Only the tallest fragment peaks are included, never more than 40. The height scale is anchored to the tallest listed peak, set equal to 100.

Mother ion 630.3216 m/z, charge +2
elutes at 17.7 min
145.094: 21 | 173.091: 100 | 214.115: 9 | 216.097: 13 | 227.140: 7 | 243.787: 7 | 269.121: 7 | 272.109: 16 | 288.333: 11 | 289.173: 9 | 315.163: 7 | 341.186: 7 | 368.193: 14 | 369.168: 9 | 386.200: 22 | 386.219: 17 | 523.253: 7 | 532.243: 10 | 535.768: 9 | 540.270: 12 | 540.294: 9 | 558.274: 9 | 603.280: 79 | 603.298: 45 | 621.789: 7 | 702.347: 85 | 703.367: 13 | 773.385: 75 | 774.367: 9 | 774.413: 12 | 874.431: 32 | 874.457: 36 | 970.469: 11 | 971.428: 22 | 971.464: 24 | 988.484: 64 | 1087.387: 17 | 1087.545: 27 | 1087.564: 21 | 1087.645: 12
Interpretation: TAVNTAVANENR
Confidence: near certain, 99%
Mods: none; Molecular formula: C50H86N18O20; Monoisotopic mass: 1258.6266 Da; Mass error: +1.6 ppm; Explained intensity: 59%; Cleavages seen: 7 of 11; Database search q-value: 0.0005; Organism: Vitis vinifera; Observed mass: 1258.629 Da
Matched peaks:
a2	145.094
b2	173.091
internal VN	214.115
internal NT	216.097
internal VNT	315.163
b4-H2O	368.193
b4	386.200
y4	532.243
b6-H2O	540.270
y5	603.280
y6	702.347
y7	773.385
y8	874.431
y9-H2O	970.469
b10	971.464
y10	1087.545

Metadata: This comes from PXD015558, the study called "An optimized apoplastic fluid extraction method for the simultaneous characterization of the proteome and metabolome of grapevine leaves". The sample derives from Vitis vinifera. Sample details: material: leaf apoplastic fluid; extract: apoplastic proteins, methanol/ammonium acetate precipitated, in-gel trypsin digest. The proteins were cleaved with trypsin. Spectra from TripleTOF 6600.